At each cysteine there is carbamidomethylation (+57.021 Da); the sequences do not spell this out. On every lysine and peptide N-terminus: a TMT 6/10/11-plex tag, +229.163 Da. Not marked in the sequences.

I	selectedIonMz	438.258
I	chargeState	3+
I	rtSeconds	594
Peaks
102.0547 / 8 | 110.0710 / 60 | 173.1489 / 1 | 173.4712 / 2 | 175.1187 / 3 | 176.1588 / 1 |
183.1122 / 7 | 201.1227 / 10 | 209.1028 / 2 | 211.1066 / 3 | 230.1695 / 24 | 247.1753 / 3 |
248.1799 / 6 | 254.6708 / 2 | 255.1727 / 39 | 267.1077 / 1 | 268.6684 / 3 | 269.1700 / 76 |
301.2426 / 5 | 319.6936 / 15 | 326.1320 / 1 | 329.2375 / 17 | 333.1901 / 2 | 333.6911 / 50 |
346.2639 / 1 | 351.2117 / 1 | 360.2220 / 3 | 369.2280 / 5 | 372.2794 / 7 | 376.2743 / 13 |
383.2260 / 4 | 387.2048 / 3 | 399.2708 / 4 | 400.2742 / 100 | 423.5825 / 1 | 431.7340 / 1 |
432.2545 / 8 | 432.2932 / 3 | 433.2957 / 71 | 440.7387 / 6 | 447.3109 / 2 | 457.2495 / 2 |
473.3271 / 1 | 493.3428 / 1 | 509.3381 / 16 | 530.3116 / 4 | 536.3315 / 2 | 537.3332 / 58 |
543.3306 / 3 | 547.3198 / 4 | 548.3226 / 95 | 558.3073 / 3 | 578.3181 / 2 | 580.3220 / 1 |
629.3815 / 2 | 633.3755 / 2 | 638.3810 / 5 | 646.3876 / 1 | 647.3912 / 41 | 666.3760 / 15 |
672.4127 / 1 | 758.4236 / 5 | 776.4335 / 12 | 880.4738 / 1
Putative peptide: VAHEVDGK
Chance of being right: 99%
Mods: only the fixed ones
Explained intensity: 83%
Backbone bonds with an ion: 7 of 7
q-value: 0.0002
Measured neutral mass: 1311.752 Da
Order not fixed by the main ion series: none
Annotation: b2 400.2742, y3 548.3226, b3++ 269.1700, y2 433.2957, imm. H 110.0710, b3 537.3332, b4++ 333.6911, y4 647.3912, whole tag 230.1695, b1 329.2375, a3 509.3381, b4 666.3760, y1 376.2743, y5 776.4335, parent-H2O+++ 432.2545, imm. E 102.0547, a2 372.2794, b6++ 440.7387, y5-H2O 758.4236, a1 301.2426, a4 638.3810, y3-H2O 530.3116, b5++ 383.2260, y4-H2O 629.3815, internal-AH 209.1028, y6++ 457.2495, internal-HE 267.1077, b6-H2O++ 431.7340, b6 880.4738

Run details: The sample is from Thermochaetoides thermophila. Sample details: strain: CGMCC 3.17990; material: mycelium; medium: CCM medium; time: 3 days growth; temperature: 30, 50 and 55 °C mixed in one TMT set; fraction: 9. Proteolysis: trypsin. Spectra were acquired by HCD fragmentation; the instrument was Q Exactive Plus.